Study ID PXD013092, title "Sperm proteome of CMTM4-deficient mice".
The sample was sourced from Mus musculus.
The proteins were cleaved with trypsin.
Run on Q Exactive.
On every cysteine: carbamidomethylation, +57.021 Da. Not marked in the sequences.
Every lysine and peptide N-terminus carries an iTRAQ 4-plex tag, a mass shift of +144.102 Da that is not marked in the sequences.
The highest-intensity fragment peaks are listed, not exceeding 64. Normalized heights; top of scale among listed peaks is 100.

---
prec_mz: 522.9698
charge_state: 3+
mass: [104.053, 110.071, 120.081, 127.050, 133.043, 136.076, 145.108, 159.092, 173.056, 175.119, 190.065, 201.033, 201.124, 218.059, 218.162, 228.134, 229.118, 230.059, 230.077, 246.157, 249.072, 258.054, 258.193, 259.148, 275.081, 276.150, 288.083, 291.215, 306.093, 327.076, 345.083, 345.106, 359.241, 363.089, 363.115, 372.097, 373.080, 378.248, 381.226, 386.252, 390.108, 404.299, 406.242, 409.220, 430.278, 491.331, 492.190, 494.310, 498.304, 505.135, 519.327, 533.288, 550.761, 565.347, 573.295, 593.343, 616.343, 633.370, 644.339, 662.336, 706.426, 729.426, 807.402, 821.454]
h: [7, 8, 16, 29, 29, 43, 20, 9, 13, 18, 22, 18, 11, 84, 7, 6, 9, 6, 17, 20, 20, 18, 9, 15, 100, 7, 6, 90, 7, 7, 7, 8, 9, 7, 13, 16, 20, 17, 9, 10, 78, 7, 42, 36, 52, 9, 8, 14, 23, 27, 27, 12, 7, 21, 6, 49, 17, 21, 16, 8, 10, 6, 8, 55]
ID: LTAYLDLNLDK
P(correct): 0.99
Protein: Integral membrane protein 2B (Itm2b, O89051)
Position in protein: 153-163
Taxon: Mus musculus
Measured neutral mass: 1565.888 Da
Fragment matches: immonium Y = 136.076, whole tag = 145.108, b1 = 258.193, y1 = 291.215, b2 = 359.241, y2 = 406.242, b3 = 430.278, y3 = 519.327, a4 = 565.347, b4 = 593.343, y4-17 = 616.343, y4 = 633.370, b5 = 706.426, y5-17 = 729.426, b6 = 821.454